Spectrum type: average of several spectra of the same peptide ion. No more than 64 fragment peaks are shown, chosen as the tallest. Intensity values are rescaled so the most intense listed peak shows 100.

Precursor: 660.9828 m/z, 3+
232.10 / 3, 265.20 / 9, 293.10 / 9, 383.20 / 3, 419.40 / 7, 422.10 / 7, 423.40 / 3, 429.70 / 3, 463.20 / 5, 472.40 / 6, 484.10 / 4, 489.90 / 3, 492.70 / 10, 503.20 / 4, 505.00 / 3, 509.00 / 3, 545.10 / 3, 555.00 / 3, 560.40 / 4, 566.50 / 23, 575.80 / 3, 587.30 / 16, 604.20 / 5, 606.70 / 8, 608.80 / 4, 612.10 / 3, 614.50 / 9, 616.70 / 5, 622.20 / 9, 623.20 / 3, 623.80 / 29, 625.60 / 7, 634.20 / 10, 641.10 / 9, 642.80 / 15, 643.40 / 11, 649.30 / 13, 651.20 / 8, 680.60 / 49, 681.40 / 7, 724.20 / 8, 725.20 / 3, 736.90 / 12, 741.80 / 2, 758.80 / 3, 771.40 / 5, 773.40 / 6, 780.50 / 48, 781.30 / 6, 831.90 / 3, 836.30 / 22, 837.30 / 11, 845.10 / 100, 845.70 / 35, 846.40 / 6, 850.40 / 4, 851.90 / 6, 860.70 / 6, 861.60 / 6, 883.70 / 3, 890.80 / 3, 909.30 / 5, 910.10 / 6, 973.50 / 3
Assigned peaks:
845.10: y14++
680.60: y11++
780.50: y13++
623.80: y10++
566.50: y9++
836.30: y14-NH3++ or y14-H2O++
587.30: y5
736.90: y12++
492.70: y8++
622.20: b5
293.10: b2
265.20: a2
724.20: y6
422.10: b3
604.20: b5-H2O
850.40: b7
509.00: b4
623.20: b5 M+1
232.10: y2
725.20: y6 M+1
First choice: YEESLLDFFLHPEEGR [99%]
Backbone bonds with an ion: 10 of 15; Source protein: Cell division cycle-related protein res2/pct1 (res2, P41412); Residues: 211-226; Organism: Schizosaccharomyces pombe; Order taken from the database: Y1-E2, F9-L10, P12-E14, G15-R16

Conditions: Material from Schizosaccharomyces pombe was analysed. Tandem mass spectra were obtained by CID. Fragment m/z values are accurate only to about 0.5.